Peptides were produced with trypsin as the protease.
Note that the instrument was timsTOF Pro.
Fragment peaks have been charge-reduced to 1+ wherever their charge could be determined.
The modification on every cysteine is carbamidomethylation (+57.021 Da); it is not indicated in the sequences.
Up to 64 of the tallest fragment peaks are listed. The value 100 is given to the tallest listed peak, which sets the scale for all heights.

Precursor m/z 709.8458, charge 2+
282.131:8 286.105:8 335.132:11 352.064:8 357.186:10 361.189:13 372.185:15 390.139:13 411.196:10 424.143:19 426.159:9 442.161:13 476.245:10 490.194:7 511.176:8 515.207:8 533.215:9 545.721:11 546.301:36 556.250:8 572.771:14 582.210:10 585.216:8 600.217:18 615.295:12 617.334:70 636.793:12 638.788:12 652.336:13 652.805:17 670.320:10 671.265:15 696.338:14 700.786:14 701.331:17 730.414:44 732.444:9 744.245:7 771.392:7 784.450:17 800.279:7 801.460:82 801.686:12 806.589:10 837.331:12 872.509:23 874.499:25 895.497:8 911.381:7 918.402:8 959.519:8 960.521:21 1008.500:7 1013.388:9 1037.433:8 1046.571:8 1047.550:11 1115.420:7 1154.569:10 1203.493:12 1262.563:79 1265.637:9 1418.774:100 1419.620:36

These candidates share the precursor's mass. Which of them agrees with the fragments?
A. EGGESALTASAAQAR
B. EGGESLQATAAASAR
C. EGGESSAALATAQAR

Result: C, EGGESSAALATAQAR.

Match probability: 0.99
Marked peaks: 357.186 (y3-17), 442.161 (b5-18), 546.301 (y5), 600.217 (b7-18), 617.334 (y6), 671.265 (b8-18), 701.331 (precursor-17^2), 730.414 (y7), 801.460 (y8), 872.509 (y9), 959.519 (y10), 1046.571 (y11)